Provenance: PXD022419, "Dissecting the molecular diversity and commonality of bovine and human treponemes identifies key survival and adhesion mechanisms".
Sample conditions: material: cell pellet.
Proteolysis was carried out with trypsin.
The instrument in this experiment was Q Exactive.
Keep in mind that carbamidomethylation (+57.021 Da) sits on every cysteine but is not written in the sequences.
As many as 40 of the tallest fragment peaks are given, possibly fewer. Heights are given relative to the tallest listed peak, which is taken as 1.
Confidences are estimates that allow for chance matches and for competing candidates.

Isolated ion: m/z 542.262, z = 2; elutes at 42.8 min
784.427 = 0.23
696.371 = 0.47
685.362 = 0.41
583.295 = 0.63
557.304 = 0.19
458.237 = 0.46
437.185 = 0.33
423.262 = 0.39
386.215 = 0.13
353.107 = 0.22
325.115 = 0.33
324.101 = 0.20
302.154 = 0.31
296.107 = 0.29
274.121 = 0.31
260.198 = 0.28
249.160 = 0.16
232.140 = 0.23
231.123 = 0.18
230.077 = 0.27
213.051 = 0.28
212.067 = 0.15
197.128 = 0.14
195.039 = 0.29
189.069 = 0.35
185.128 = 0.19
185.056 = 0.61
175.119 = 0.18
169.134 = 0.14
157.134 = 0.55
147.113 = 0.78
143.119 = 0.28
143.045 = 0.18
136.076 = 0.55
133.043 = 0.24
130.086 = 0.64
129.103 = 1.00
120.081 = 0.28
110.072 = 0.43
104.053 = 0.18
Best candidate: DNGTLCYLK
Conf.: firm
Other possibilities: none
Modifications: only the fixed ones
Monoisotopic mass: 1082.5066 Da
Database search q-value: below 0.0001
Assigned peaks: 147.113 [y1], 260.198 [y2], 423.262 [y3], 583.295 [y4], 696.371 [y5], 230.077 [b2], 129.103 [y1-H2O], 130.086 [y1-NH3], 212.067 [b2-H2O], 213.051 [b2-NH3], 437.185 [int(LCY)], 133.043 [imm(C(cam))], 136.076 [imm(Y)]